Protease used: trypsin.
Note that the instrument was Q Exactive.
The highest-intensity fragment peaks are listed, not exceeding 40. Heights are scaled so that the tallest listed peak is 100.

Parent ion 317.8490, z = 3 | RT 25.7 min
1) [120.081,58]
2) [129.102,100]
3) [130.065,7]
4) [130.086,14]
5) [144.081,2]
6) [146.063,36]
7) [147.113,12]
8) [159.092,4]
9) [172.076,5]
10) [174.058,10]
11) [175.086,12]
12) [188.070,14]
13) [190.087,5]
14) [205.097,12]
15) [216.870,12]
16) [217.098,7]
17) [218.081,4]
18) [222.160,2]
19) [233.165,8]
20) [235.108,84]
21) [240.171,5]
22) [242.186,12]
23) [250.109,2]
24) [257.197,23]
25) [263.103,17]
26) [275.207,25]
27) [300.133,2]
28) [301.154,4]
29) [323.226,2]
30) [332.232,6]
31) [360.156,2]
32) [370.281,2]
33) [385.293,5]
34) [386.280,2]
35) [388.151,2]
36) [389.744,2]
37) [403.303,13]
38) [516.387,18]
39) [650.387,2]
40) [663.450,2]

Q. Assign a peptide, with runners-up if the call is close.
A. (ac)-MDFLKKK
Conf.: firm, 99%
Runners-up: nothing close

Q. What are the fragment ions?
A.
* 120.081 = F immonium
* 129.102 = y1-H2O
* 130.086 = y1-NH3
* 146.063 = a1
* 147.113 = y1
* 174.058 = b1
* 257.197 = y2-H2O
* 275.207 = y2
* 332.232 = y5(2+)
* 370.281 = int. LKK
* 385.293 = y3-H2O
* 386.280 = y3-NH3
* 389.744 = y6(2+)
* 403.303 = y3
* 516.387 = y4
* 663.450 = y5